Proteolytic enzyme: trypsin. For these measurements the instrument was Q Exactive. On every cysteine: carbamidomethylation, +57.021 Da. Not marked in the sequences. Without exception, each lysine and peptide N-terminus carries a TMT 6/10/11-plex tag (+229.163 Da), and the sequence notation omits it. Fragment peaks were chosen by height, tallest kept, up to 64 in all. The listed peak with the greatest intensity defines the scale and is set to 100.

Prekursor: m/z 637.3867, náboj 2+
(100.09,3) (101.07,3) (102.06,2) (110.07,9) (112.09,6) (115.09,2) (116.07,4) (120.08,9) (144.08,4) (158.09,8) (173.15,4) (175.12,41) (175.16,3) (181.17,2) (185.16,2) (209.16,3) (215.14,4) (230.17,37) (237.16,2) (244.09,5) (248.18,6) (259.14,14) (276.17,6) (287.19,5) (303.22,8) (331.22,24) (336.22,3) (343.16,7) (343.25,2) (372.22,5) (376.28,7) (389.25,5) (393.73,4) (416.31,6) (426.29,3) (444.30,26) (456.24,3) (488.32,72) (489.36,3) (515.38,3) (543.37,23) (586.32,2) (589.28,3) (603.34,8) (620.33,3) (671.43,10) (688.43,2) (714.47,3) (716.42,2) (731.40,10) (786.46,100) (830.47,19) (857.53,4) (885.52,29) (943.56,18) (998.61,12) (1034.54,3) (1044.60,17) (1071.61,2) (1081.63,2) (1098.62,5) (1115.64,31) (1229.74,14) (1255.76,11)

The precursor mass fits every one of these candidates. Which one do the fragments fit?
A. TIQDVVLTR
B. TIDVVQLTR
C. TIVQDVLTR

Answer C: TIVQDVLTR. b and y ions matched to peaks: 11 for A, 9 for B and 15 for C.

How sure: 99%
Identified fragments: 101.07 = immonium Q | 112.09 = immonium R-NH3 | 158.09 = y1-NH3 | 175.12 = y1 | 215.14 = int(LT) | 230.17 = cleaved tag | 244.09 = int(QD) | 259.14 = y2-NH3 | 276.17 = y2 | 303.22 = a1 | 331.22 = b1 | 343.16 = int(VQD) | 372.22 = y3-NH3 | 389.25 = y3 | 416.31 = a2 | 426.29 = b2-H2O | 444.30 = b2 | 456.24 = int(IVQD) | 488.32 = y4 | 515.38 = a3 | 543.37 = b3 | 586.32 = y5-NH3 | 603.34 = y5 | 671.43 = b4 | 731.40 = y6 | 786.46 = b5 | 830.47 = y7 | 857.53 = a6 | 885.52 = b6 | 943.56 = y8 | 998.61 = b7